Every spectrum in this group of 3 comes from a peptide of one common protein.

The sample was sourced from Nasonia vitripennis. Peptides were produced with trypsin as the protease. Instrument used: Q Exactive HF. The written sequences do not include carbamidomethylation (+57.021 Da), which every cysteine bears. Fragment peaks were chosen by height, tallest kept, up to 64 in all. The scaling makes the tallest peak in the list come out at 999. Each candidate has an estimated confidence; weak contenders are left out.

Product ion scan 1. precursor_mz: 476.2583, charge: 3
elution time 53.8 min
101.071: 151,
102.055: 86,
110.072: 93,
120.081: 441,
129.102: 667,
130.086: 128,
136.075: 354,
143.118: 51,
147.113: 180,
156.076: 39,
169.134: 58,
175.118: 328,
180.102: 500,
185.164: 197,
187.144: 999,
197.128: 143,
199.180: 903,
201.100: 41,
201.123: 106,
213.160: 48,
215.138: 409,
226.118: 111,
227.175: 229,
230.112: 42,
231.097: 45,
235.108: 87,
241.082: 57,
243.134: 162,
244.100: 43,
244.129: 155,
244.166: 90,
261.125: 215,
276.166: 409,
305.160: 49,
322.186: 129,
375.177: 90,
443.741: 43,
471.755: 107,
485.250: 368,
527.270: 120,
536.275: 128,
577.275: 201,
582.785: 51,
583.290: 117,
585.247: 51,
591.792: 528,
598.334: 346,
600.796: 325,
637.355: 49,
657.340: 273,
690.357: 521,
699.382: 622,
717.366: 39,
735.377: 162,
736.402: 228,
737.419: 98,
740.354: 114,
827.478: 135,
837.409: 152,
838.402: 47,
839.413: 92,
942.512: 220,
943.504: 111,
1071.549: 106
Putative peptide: LLEEDKTLYFR (99%)
Annotation: imm E = 102.055, imm F = 120.081, imm Y = 136.075, y(1) = 175.118, int(TL-CO) = 187.144, int(TL-H2O) = 197.128, a(2) = 199.180, int(TL) = 215.138, b(2) = 227.175, int(LE) = 243.134, int(DK) = 244.129, y(2)-NH3 = 305.160, y(2) = 322.186, b(8)(2+) = 471.755, y(3) = 485.250, y(8)-H2O(2+) = 527.270, y(8)(2+) = 536.275, y(9)-H2O(2+) = 591.792, y(4) = 598.334, y(9)(2+) = 600.796, y(10)(2+) = 657.340, y(5) = 699.382, y(6) = 827.478, b(8) = 942.512, y(8) = 1071.549

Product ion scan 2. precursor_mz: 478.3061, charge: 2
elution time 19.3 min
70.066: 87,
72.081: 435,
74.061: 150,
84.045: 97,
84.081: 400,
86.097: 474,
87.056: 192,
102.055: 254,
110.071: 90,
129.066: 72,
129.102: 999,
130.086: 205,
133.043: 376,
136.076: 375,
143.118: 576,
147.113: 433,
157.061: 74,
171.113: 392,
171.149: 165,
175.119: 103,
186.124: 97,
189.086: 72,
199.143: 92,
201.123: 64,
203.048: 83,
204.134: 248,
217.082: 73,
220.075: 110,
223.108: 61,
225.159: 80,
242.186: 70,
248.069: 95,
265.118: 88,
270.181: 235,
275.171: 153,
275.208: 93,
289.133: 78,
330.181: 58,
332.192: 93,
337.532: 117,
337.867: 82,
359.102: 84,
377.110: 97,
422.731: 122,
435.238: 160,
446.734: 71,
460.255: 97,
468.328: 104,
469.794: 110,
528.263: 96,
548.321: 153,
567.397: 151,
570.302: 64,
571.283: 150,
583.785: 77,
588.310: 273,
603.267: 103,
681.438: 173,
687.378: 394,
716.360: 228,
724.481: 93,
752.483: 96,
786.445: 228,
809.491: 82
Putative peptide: RVLVVNAGK (99%)
Annotation: imm V = 72.081, imm K-NH3 = 84.081, imm L/I = 86.097, imm N = 87.056, y(1)-H2O = 129.102, y(1)-NH3 = 130.086, y(1) = 147.113, y(2)-H2O = 186.124, y(2) = 204.134, y(3) = 275.171, b(4) = 468.328, precursor-NH3(2+) = 469.794, b(5) = 567.397, b(6) = 681.438, a(7) = 724.481, b(7) = 752.483, b(8) = 809.491
Probably mixed in: GIVVQQGGAK, 2+, precursor 478.78. Ions: b(2) = 171.113, b(3) = 270.181, y(4) = 332.192, y(6) = 588.310, y(7) = 687.378, y(8) = 786.445

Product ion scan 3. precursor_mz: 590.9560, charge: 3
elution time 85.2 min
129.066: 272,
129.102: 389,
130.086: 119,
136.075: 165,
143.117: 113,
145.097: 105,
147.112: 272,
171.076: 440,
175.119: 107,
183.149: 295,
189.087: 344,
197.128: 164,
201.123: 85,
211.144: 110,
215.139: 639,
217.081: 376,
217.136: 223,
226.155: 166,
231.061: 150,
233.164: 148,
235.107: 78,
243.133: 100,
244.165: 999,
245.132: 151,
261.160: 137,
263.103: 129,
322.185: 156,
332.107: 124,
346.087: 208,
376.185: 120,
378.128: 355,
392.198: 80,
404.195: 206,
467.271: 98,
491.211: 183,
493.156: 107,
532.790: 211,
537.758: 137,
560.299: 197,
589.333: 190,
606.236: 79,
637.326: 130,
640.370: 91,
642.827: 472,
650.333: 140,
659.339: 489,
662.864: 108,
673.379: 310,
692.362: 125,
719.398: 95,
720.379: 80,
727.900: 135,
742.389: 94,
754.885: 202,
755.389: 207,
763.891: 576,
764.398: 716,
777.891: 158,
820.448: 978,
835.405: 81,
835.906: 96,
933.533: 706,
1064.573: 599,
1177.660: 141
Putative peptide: TDDDFLMIFLRPCK (98%)
Annotation: y(1)-H2O = 129.102, y(1)-NH3 = 130.086, y(1) = 147.112, a(2) = 189.087, b(2) = 217.081, b(3) = 332.107, int(DDD) = 346.087, int(DFL) = 376.185, int(DDF) = 378.128, int(FLM) = 392.198, y(3) = 404.195, y(7)(2+) = 467.271, int(DDFL) = 491.211, int(DDDF) = 493.156, y(8)(2+) = 532.790, y(4) = 560.299, y(9)(2+) = 589.333, y(10)(2+) = 662.864, y(5) = 673.379, y(11)(2+) = 720.379, y(12)(2+) = 777.891, y(6) = 820.448, y(13)(2+) = 835.405, y(13)(2+)+i = 835.906, y(7) = 933.533, y(8) = 1064.573, y(9) = 1177.660

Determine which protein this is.
CRAL-TRIO domain-containing protein (A0A7M7QIM4).

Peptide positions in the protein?
LLEEDKTLYFR (40-50), TDDDFLMIFLRPCK (51-64), RVLVVNAGK (118-126).

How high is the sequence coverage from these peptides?
They cover 34 of 288 residues (12%).